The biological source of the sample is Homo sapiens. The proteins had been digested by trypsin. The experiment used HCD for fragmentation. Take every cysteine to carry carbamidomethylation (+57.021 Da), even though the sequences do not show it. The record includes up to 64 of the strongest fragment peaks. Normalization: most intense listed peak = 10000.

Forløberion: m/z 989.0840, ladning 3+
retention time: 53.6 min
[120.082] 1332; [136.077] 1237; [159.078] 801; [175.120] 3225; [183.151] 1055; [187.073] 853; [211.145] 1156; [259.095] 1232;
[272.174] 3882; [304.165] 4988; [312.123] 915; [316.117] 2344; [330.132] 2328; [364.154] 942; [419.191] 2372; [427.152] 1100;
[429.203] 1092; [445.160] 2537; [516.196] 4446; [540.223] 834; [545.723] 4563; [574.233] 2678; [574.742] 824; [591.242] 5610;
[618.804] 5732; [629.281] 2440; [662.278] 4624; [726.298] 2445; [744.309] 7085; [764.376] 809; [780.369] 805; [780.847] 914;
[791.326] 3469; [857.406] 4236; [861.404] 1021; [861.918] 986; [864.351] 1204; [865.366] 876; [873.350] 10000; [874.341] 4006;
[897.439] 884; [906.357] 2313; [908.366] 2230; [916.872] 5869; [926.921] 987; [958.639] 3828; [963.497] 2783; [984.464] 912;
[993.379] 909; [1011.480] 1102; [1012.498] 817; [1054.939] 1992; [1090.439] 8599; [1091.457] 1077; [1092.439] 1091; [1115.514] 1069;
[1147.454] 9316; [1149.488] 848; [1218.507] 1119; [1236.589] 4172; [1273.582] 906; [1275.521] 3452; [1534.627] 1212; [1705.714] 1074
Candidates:
- DAEEALDIFESPDGGGSGAGPSDEAGDDER [almost certain]
Modified residues: none | Chemical formula: C119H177N33O56 | Precursor error: +9.6 ppm | From protein: Voltage-gated potassium channel KCNC4 (KCNC4, Q03721) | Protein's organism: Homo sapiens | Measured neutral mass: 2964.230 Da | Order not shown by the fragments: D1-A2, F9-E10, P12-S17, G26-D27
Fragment matches: immonium F 120.082; a2 159.078; y1 175.120; b2 187.073; y4-NH3²⁺ 259.095; y2 304.165; internal AEE-H2O 312.123; b3 316.117; internal AEE 330.132; internal FES 364.154; y3 419.191; b4-H2O 427.152; internal EALD 429.203; b4 445.160; b5 516.196; y10²⁺ 545.723; y11²⁺ 574.233; y5 591.242; b6 629.281; y6 662.278; b7-H2O 726.298; b7 744.309; y7 791.326; b8 857.406; y19-H2O²⁺ 864.351; y19²⁺ 873.350; y8 906.357; y20-NH3²⁺ 908.366; y20²⁺ 916.872; y9 993.379; y22²⁺ 1054.939; y10 1090.439; b10-H2O 1115.514; y11 1147.454; y12 1218.507; y13 1275.521